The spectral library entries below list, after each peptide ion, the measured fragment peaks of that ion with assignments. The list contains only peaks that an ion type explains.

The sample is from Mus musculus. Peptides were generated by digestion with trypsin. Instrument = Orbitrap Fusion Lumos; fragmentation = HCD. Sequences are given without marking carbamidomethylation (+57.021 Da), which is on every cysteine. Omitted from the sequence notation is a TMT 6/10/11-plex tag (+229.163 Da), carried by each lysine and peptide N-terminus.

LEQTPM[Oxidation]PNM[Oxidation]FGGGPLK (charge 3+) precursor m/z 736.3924
120.081 7 immonium F
184.108 8 PN-CO internal
212.103 32 PN internal
230.170 48 tag ion
245.096 13 PM[Oxidation] internal
315.260 7 a1
343.255 15 b1
359.139 20 M[Oxidation]PN internal
376.276 71 y1
472.297 32 b2
489.361 14 y2
572.361 9 a3
586.413 46 y3
600.356 56 b3
643.434 37 y4
673.409 25 a4
683.393 25 b4-H2O
700.456 40 y5
701.404 100 b4
757.477 82 y6
798.457 9 b5
881.493 38 b6-CH4SO
904.545 42 y7
945.491 43 b6
987.583 12 y8-CH4SO
Probability: 0.99

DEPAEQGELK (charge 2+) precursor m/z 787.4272
230.170 100 tag ion
345.197 92 b1
376.276 59 y1
446.245 73 a2
474.240 97 b2
489.360 37 y2
571.292 13 b3
614.334 18 a4
642.330 21 b4
675.423 39 y4
743.376 18 a5
771.372 26 b5
803.482 18 y5
899.428 17 b6
932.523 10 y6
1085.494 24 b8
1100.614 42 y8
1229.658 9 y9
Probability: 0.99

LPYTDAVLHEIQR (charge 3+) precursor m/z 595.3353
175.119 15 y1
217.082 6 TD internal
230.170 30 tag ion
251.150 9 LH internal
267.109 10 HE internal
286.151 6 y2-NH3
315.260 12 a1
341.686 25 y5++
343.254 54 b1
380.193 15 LHE internal
416.262 19 y3
477.198 7 PYTD internal
545.305 41 y4
575.375 6 a3
603.371 28 b3
665.336 8 y5-NH3
682.363 66 y5
686.408 7 b4-H2O
704.419 8 b4
795.447 49 y6
819.445 100 b5
862.487 8 a6
890.482 56 b6
894.515 14 y7
961.555 8 a7
965.552 10 y8
989.550 24 b7
1080.578 9 y9
1102.634 8 b8
1181.626 8 y10
Probability: 0.99

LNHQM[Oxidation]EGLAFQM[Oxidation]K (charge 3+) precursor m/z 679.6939
120.081 30 immonium F
230.170 68 tag ion
297.682 19 b3++
343.254 26 b1
361.711 77 b4++
376.276 64 y1
435.229 35 b5++
457.298 60 b2
459.313 72 y2-CH4SO
499.751 20 b6++
523.312 25 y2
528.261 80 b7++
528.763 100 b7++ 13C
566.361 44 a3
584.803 20 b8++
587.372 52 y3-CH4SO
594.357 91 b3
651.370 23 y3
722.415 36 b4
734.441 76 y4-CH4SO
805.477 51 y5-CH4SO
Probability: 0.99

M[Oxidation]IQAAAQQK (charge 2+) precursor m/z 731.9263
230.170 18 tag ion
376.276 8 y1
377.206 5 b1
426.292 5 b2-CH4SO
504.335 7 y2
554.350 9 b3-CH4SO
615.367 2 y3-NH3
618.349 2 b3
625.388 8 b4-CH4SO
632.393 8 y3
689.385 2 b4
696.424 9 b5-CH4SO
699.928 100 prec-CH4SO++
703.430 9 y4
767.462 7 b6-CH4SO
774.468 9 y5
845.504 10 y6
895.520 7 b7-CH4SO
956.536 4 y7-NH3
973.563 9 y7
1023.578 4 b8-CH4SO
1086.647 8 y8
Probability: 0.99